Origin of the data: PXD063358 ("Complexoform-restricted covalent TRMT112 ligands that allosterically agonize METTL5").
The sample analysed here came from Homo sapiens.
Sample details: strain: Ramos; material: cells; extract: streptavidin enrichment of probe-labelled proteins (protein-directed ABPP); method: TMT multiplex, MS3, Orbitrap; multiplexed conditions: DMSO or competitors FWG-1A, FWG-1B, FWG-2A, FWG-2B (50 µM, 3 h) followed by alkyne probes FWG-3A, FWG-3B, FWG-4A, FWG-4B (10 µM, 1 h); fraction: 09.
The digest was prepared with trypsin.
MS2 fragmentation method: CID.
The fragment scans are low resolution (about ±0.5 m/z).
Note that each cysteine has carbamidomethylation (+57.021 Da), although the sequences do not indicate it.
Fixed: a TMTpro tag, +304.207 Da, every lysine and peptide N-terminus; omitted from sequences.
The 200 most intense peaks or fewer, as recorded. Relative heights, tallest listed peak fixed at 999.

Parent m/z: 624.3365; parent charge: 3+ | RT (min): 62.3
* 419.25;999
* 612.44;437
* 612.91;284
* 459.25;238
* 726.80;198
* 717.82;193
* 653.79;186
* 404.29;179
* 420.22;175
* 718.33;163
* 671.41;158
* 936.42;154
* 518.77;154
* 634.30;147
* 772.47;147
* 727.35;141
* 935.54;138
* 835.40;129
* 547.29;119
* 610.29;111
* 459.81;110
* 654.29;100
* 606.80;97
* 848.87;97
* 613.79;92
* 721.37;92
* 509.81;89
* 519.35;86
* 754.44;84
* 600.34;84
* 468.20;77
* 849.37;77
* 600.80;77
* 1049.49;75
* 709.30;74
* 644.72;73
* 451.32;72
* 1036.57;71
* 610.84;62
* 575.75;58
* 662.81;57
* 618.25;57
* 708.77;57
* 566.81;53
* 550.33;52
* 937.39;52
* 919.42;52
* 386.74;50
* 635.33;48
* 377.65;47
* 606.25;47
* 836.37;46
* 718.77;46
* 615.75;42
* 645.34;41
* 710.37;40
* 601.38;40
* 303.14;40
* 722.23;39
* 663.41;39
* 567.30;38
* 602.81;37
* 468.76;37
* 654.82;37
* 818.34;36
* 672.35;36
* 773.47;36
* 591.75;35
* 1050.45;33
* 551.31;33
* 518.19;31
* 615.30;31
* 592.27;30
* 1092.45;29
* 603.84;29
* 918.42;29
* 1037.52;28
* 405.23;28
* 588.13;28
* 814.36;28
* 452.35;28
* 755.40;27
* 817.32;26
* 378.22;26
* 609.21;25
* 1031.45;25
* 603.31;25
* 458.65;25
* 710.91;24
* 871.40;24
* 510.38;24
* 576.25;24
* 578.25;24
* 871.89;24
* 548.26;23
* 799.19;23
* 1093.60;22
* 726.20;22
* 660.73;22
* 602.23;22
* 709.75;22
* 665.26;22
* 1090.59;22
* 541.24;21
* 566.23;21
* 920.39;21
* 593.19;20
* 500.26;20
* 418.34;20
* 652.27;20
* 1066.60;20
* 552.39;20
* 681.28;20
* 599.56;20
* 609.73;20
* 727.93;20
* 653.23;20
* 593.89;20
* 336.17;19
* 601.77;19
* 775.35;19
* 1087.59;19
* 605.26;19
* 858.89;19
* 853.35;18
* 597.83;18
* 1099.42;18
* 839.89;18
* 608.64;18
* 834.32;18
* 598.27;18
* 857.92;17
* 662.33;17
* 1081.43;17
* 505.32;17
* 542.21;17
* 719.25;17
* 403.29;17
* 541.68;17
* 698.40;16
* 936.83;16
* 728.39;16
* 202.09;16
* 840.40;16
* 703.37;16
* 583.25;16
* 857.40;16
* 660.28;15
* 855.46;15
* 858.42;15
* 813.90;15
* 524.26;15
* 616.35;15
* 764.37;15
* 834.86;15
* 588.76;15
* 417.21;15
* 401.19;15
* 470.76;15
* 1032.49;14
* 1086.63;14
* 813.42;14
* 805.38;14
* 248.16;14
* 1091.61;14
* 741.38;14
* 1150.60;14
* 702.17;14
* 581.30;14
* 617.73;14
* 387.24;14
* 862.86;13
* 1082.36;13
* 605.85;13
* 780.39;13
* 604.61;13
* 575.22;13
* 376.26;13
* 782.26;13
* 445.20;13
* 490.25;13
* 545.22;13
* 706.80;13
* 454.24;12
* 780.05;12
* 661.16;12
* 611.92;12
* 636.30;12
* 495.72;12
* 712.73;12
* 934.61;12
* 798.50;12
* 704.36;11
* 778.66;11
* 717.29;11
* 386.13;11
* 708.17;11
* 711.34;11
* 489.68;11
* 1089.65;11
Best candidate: VPVATYTNSSQPFR, probability 99%
Formula: C78[13C]7H132N20[15N]2O25; Calculated mass: 1869.9910 Da; Matched intensity: 43%; Bonds covered: 11 of 13; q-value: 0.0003; Protein: DNA polymerase delta subunit 2 (POLD2, P49005); Position in protein: 27-40; Protein's organism: Homo sapiens; Stretches of unproven order: P2-V3, P12-F13
Interpreted peaks:
404.29	b1
405.23	b1 M+1
419.25	y3
420.22	y3 M+1
459.81	y8-H2O++
509.81	b7-H2O++
518.77	b7++
547.29	y4
548.26	y4 M+1
600.34	b3
600.80	y10++
610.29	b9-H2O++
634.30	y5
635.33	y5 M+1
653.79	b10-H2O++
671.41	b4
672.35	b4 M+1
717.82	b11-H2O++
721.37	y6
722.23	y6 M+1
726.80	b11++
754.44	b5-H2O
755.40	b5-H2O M+1
772.47	b5
773.47	b5 M+1
835.40	y7
836.37	y7 M+1
848.87	b13++
935.54	b6
936.42	y8
1036.57	b7
1037.52	b7 M+1